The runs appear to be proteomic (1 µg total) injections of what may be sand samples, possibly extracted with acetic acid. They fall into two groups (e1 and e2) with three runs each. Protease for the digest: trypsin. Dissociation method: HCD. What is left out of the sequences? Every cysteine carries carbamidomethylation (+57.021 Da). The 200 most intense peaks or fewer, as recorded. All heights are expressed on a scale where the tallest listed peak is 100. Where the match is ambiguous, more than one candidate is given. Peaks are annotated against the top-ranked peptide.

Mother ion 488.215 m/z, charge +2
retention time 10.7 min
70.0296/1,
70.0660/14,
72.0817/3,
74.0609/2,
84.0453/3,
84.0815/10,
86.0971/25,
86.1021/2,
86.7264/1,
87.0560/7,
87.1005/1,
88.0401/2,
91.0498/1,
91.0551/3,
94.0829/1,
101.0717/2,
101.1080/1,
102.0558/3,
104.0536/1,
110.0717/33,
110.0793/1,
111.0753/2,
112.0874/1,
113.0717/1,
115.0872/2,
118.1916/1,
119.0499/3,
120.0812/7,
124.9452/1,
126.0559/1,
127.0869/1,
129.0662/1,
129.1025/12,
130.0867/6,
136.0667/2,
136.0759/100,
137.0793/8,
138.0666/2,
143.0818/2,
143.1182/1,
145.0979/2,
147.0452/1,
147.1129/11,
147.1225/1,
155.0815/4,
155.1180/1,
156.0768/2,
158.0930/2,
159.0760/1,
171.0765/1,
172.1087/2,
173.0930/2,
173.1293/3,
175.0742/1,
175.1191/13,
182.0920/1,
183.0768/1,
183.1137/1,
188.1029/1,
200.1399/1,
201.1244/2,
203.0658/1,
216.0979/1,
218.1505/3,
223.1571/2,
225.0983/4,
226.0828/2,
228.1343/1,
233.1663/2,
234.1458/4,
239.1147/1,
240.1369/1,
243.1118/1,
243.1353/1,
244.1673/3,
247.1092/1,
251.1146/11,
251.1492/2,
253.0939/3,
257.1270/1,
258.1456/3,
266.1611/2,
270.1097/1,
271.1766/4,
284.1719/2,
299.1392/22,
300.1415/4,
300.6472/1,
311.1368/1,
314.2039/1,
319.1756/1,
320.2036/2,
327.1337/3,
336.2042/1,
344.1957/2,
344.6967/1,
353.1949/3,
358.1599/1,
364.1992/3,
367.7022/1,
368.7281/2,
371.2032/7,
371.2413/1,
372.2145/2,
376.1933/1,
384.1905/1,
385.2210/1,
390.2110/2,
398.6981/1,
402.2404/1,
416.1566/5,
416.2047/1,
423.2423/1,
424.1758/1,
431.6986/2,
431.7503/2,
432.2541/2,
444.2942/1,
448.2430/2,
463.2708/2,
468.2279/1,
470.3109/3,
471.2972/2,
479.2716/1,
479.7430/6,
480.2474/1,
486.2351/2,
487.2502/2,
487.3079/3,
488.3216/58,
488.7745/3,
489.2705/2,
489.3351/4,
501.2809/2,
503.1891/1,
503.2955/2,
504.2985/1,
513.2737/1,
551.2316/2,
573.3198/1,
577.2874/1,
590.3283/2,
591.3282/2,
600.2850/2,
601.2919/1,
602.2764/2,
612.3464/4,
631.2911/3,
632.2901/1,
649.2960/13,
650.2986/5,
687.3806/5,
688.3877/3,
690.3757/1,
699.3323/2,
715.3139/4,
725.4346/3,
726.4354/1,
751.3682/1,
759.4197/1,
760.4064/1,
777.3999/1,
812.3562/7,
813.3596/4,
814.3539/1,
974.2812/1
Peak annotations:
- 147.1129: y1
- 234.1458: y2
- 371.2032: y3
- 486.2351: y4
- 649.2960: y5
- 812.3562: y6
- 327.1337: b2
- 129.1025: y1-H2O
- 130.0867: y1-NH3
- 353.1949: y3-H2O
- 631.2911: y5-H2O
- 299.1392: a2
- 225.0983: internal HS
- 253.0939: internal DH
- 416.1566: internal YDH
- 503.1891: internal YDHS
- 84.0815: immonium K-NH3
- 88.0401: immonium D
- 101.1080: immonium K
- 110.0717: immonium H
- 136.0759: immonium Y
- 111.0753: immonium H M+1
- 137.0793: immonium Y M+1
- 300.1415: a2 M+1
- 632.2901: y5-H2O M+1
- 650.2986: y5 M+1
- 813.3596: y6 M+1
Proposed peptide: YYYDHSK 0.99
Molecular formula: C46H58N10O14; Calculated monoisotopic mass: 974.4134 Da; Share of listed intensity explained: 43%; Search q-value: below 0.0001; Neutral mass: 974.415 Da; Residues the ladder does not order: none